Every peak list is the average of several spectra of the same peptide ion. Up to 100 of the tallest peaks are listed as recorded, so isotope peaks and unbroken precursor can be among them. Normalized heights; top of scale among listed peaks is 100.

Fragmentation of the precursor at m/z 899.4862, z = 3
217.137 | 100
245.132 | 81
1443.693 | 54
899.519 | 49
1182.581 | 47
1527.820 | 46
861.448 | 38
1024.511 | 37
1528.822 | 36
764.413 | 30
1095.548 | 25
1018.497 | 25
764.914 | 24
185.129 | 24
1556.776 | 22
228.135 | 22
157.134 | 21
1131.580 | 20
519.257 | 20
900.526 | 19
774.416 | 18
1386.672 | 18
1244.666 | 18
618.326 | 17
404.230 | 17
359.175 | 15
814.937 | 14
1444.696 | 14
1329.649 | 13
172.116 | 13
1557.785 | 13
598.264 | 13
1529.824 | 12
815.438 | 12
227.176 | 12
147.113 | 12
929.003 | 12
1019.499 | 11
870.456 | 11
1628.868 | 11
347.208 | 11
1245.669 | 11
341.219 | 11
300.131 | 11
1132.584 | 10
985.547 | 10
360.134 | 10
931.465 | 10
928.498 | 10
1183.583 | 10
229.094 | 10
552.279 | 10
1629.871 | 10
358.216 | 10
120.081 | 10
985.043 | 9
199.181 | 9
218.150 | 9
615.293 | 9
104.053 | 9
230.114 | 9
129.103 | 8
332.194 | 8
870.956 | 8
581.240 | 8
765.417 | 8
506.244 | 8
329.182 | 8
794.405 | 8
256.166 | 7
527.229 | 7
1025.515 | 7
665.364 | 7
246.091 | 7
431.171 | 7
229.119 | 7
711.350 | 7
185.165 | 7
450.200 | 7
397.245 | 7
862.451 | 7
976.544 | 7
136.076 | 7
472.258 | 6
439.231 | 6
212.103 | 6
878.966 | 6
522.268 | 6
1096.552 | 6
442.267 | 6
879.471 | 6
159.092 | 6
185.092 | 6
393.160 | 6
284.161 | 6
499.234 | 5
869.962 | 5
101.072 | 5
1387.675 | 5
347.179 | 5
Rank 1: ALANNMIIVQTPSVIISHELGYGQK (very strong)
Modifications: none | Molecular formula: C120H198N32O36S | Calculated monoisotopic mass: 2695.4367 Da | Bonds covered: 17 of 24
Interpreted peaks:
  147.113 y1
  332.194 y3
  552.279 y5
  665.364 y6
  794.405 y7
  931.465 y8
  1018.497 y9
  1131.580 y10
  1244.666 y11
  1527.820 y14
  764.413 y14(2+)
  1628.868 y15
  814.937 y15(2+)
  878.966 y16(2+)
  928.498 y17(2+)
  985.043 y18(2+)
  185.129 b2
  256.166 b3
  615.293 b6
  129.103 y1-18
  869.962 y16-18(2+)
  870.456 y16-17(2+)
  598.264 b6-17
  711.350 b7-17
  157.134 a2
  284.161 internal-PSV
  300.131 internal-ANN
  329.182 internal-VQT
  341.219 internal-IVQ
  358.216 internal-MII
  359.175 internal-NMI
  360.134 internal-NNM
  397.245 internal-PSVI
  431.171 internal-ANNM
  442.267 internal-IVQT
  472.258 internal-NMII
  101.072 Q immonium
  104.053 M immonium
  136.076 Y immonium
  764.914 y14(2+) isotope
  765.417 y14(2+) 2nd isotope
  815.438 y15(2+) isotope
  870.956 y16-17(2+) isotope
  879.471 y16(2+) isotope
  929.003 y17(2+) isotope
  985.547 y18(2+) isotope
  1019.499 y9 isotope
  1132.584 y10 isotope
  1245.669 y11 isotope
  1528.822 y14 isotope
  1529.824 y14 2nd isotope
  1629.871 y15 isotope

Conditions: Material from Escherichia coli was analysed. Ions fragmented via HCD.